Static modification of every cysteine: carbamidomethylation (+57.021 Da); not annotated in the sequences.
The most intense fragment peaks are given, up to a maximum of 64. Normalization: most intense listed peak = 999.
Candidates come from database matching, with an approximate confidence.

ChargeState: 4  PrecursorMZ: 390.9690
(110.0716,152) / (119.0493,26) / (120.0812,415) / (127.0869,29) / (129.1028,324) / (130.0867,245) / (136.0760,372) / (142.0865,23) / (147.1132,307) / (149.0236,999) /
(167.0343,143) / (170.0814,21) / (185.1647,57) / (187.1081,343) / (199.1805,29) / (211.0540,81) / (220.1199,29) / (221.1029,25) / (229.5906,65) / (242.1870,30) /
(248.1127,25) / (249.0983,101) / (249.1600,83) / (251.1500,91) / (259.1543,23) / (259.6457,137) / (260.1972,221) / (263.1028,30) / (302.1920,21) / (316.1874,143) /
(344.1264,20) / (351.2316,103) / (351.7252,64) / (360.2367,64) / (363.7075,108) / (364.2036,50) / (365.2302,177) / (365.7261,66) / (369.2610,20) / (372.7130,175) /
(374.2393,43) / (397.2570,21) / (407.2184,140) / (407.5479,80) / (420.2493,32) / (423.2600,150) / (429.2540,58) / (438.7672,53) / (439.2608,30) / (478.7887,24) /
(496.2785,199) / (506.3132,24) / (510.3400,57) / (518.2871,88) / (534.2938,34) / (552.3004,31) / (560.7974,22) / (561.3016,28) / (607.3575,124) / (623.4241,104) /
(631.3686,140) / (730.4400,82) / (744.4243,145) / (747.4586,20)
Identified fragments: 147.1132 (y1+), 260.1972 (y2+), 423.2600 (y3+), 552.3004 (y4+), 747.4586 (b6+), 374.2393 (b6++), 129.1028 (y1-H2O+), 130.0867 (y1-NH3+), 242.1870 (y2-H2O+), 534.2938 (y4-H2O+), 248.1127 (b2-H2O+), 249.0983 (b2-NH3+), 518.2871 (b4-NH3+), 259.1543 (b4-H2O++), 259.6457 (b4-NH3++), 631.3686 (b5-NH3+), 316.1874 (b5-NH3++), 730.4400 (b6-NH3+), 365.2302 (b6-H2O++), 365.7261 (b6-NH3++), 438.7672 (b7-H2O++), 439.2608 (b7-NH3++), 496.2785 (b8-H2O++), 560.7974 (b9-H2O++), 561.3016 (b9-NH3++), 251.1500 (internal HL), 263.1028 (internal FD), 369.2610 (internal RLV), 110.0716 (imm. H), 120.0812 (imm. F), 136.0760 (imm. Y)
Top candidate: QHLRLVFDEYLK
Confidence: 90%
Elemental formula: C73H113N19O19
Monoisotopic mass: 1559.8460 Da
Mass error: +0.6 ppm
Share of listed intensity explained: 53%
Bonds covered: 5 of 11
Observed mass: 1559.847 Da
Order not shown by the fragments: Q1-V6, F7-D8

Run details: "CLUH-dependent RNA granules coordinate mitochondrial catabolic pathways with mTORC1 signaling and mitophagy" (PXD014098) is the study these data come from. The sample analysed here came from Mus musculus. Recorded for this sample: material: primary hepatocytes; genotype: liver-specific Cluh knockout. Cleaved with trypsin. Which instrument and fragmentation? Q Exactive and HCD.